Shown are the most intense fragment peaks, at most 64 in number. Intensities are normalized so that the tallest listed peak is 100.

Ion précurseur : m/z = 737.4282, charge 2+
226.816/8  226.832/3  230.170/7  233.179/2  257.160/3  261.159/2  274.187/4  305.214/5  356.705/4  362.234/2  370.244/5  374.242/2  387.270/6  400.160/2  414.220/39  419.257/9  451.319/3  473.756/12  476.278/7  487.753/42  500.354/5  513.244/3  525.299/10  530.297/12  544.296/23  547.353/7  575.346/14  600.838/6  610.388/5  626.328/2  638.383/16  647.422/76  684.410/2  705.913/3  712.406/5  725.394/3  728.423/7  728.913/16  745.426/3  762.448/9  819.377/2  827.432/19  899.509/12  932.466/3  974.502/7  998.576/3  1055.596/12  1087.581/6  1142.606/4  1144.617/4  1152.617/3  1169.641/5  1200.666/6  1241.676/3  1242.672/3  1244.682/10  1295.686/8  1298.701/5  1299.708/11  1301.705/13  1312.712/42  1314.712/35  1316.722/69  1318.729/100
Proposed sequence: (+304.21)-NGVHDFILVR (99%)
Error: -0.4 ppm | Intensity explained: 47% | Bonds covered: 8 of 9 | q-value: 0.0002 | Neutral mass: 1472.842 Da | Residues the ladder does not order: V9-R10
Explained peaks:
257.160  y2-NH3
261.159  FI internal
274.187  y2
305.214  cleaved tag
370.244  y3-NH3
374.242  FIL internal
387.270  y3
400.160  HDF internal
414.220  b5++
419.257  b1
476.278  b2
487.753  b6++
500.354  y4
513.244  HDFI internal
544.296  b7++
547.353  a3
575.346  b3
600.838  b8++
647.422  y5
684.410  a4
712.406  b4
728.423  parent-H2O++
728.913  parent-NH3++
745.426  y6-NH3
762.448  y6
827.432  b5
899.509  y7
974.502  b6
998.576  y8
1055.596  y9
1087.581  b7
1200.666  b8

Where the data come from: The digest was prepared with trypsin. The instrument was Orbitrap Fusion Lumos.